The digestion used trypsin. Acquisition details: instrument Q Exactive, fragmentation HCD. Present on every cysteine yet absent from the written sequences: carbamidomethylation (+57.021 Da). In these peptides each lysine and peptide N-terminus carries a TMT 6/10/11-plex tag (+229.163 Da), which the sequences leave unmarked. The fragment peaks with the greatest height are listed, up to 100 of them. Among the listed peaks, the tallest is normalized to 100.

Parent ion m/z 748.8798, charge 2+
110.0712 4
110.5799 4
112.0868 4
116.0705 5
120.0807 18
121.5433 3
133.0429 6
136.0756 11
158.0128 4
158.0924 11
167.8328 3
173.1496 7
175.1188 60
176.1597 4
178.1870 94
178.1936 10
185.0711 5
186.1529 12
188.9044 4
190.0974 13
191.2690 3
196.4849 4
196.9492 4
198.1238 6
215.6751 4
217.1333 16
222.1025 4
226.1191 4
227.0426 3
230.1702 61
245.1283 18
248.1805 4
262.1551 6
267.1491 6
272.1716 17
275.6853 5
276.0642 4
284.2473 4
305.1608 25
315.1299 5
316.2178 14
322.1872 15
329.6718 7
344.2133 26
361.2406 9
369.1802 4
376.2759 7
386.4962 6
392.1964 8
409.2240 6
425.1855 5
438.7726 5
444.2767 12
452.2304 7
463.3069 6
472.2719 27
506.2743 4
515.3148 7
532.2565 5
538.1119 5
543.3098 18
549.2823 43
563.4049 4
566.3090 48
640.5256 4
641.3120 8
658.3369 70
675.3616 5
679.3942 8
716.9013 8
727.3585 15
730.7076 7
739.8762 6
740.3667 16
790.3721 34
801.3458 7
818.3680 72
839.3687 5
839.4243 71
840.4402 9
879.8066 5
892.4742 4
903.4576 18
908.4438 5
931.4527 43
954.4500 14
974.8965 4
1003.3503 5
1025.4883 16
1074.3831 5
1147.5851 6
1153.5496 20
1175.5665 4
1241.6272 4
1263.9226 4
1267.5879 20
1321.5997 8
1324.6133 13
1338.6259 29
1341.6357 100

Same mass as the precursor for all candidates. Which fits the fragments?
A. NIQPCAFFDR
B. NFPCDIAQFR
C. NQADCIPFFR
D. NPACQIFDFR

C - NQADCIPFFR.

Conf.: high
Peaks accounted for: 818.3680 b5, 839.4243 y6, 658.3369 b4, 230.1702 cleaved tag, 175.1188 y1, 566.3090 y4, 931.4527 b6, 549.2823 y4-NH3, 790.3721 a5, 472.2719 b2, 344.2133 b1, 305.1608 y2-NH3, 1153.5496 y9, 245.1283 internal PF, 903.4576 a6, 120.0807 imm. F, 543.3098 b3, 740.3667 parent-NH3(2+), 1025.4883 y8, 217.1333 internal PF-CO, 322.1872 y2, 316.2178 a1, 954.4500 y7, 444.2767 a2, 158.0924 y1-NH3, 392.1964 internal PFF, 679.3942 y5, 641.3120 b4-NH3, 801.3458 b5-NH3, 452.2304 y3-NH3, 515.3148 a3, 739.8762 parent-H2O(2+), 133.0429 imm. C(cam), 1147.5851 a8, 315.1299 internal QAD, 276.0642 internal DC, 1175.5665 b8, 112.0868 imm. R-NH3